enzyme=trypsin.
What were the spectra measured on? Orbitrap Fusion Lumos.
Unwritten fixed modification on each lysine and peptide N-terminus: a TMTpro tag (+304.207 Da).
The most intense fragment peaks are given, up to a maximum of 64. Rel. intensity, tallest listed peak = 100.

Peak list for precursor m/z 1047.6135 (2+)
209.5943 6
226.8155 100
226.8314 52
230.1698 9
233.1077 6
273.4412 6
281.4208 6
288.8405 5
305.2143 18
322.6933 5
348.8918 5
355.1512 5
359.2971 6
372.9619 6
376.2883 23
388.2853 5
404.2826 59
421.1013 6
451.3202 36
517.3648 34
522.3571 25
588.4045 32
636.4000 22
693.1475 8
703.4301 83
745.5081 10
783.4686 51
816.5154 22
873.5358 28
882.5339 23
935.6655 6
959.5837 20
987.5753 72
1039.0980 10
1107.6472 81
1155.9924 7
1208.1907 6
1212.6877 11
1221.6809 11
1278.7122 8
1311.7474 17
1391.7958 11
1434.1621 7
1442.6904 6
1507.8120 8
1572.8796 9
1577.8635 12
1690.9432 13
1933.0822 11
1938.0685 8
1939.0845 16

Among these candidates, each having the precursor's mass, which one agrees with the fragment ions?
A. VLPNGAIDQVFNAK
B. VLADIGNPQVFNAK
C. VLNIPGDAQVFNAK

B - VLADIGNPQVFNAK.

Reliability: 0.99
Interpreted peaks: tag ion (305.2143), a1 (376.2883), b1 (404.2826), y1 (451.3202), b2 (517.3648), y2 (522.3571), b3 (588.4045), y3 (636.4000), b4 (703.4301), y4 (783.4686), b5 (816.5154), b6 (873.5358), y5 (882.5339), a7 (959.5837), b7 (987.5753), parent-NH3^2 (1039.0980), y7 (1107.6472), b9 (1212.6877), y8 (1221.6809), y9 (1278.7122), b10 (1311.7474), y10 (1391.7958), b12 (1572.8796), y12 (1577.8635), y13 (1690.9432)